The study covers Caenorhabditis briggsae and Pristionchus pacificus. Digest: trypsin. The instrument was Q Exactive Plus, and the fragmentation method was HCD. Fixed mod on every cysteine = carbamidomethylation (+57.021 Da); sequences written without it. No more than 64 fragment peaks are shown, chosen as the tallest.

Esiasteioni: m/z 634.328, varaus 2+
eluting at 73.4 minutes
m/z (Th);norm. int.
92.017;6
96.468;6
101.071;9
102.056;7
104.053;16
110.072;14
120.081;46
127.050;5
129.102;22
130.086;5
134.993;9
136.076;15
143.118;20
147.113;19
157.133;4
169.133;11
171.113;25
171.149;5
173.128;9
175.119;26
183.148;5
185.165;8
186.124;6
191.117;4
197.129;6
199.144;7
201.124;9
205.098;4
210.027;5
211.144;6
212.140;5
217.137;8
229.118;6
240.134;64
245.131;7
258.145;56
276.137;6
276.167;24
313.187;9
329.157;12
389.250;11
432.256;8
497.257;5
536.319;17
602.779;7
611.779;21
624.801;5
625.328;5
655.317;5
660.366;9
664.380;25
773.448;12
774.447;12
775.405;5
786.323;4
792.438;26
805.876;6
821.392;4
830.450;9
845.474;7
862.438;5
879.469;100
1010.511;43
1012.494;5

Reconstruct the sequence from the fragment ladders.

The precursor ion at m/z 634.328 carries charge 2+, so its neutral mass is 1266.641 Da.

For the y series, read from the C-terminus and start from water plus a proton (19.018):
y1 175.119: +156.101 = R
y2 276.167: +101.048 = T
y3 389.250: +113.083 = L/I
y4 536.319: +147.069 = F
y5 664.380: +128.061 = Q
y6 792.438: +128.058 = Q
y7 879.469: +87.031 = S
y8 1010.511: +131.042 = M
Last y ion to MH+: 257.14 = a gap that fits E + K, or R + T (order open)

These steps get as far as [gap 257.14]MSQQFLTR, leaving the gaps open. Leu and Ile weigh the same, so both are written L.

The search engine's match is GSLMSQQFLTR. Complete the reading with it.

The gap of 257.14 is GSL, calculated 257.138.
Whole peptide: calculated 1266.639 Da, measured 1266.641.

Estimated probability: 99%
Peak identities: imm(Q) = 101.071, imm(M) = 104.053, imm(F) = 120.081, b2-H2O = 127.050, int. SL-CO = 173.128, y1 = 175.119, int. SL = 201.124, int. LM-CO = 217.137, b3-H2O = 240.134, int. LM = 245.131, b3 = 258.145, int. QF = 276.137, y2 = 276.167, y3 = 389.250, y4 = 536.319, precursor-H2O++ = 625.328, y5 = 664.380, y6-NH3 = 775.405, y6 = 792.438, y7-NH3 = 862.438, y7 = 879.469, y8 = 1010.511